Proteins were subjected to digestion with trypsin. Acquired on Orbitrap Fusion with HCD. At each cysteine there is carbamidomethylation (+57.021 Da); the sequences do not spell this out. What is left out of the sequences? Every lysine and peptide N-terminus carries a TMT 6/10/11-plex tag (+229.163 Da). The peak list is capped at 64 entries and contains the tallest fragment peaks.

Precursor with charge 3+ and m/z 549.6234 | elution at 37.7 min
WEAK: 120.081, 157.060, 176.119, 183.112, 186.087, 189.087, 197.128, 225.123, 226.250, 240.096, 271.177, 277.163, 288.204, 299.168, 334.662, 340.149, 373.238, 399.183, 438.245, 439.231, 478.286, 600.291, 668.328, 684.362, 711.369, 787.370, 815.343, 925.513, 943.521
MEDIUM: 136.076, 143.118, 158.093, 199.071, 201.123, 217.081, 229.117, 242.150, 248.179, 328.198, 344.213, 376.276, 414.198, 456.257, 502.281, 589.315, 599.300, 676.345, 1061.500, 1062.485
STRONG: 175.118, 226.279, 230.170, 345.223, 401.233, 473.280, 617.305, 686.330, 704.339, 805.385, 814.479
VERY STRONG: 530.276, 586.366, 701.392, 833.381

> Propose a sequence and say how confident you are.
NGESSELDLQGIR
Estimated probability: 99%

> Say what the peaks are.
y1-NH3 at 158.093, y1 at 175.118, y1 isotope at 176.119, internal-QG at 186.087, internal-ES-CO at 189.087, internal-ES-H2O at 199.071, internal-LD-CO at 201.123, internal-ES at 217.081, internal-LD at 229.117, cleaved tag at 230.170, internal-LQ at 242.150, y2-NH3 at 271.177, y2 at 288.204, internal-LQG at 299.168, y3-NH3 at 328.198, b1 at 344.213, y3 at 345.223, a2 at 373.238, b2 at 401.233, internal-DLQG at 414.198, y4-NH3 at 456.257, y4 at 473.280, a3 at 502.281, b3 at 530.276, y5 at 586.366, a4 at 589.315, b4-H2O at 599.300, b4 at 617.305, a5 at 676.345, y6-NH3 at 684.362, b5-H2O at 686.330, y6 at 701.392, b5 at 704.339, a6 at 805.385, y7 at 814.479, b6 at 833.381, y8-H2O at 925.513, y8 at 943.521, b8 at 1061.500

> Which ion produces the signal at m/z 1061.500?
What appears at m/z 1061.500 is b8, namely the first 8 residues (NGESSELD), charge 1+.

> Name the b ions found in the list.
b1, b2, b3, b4, b5, b6 and b8.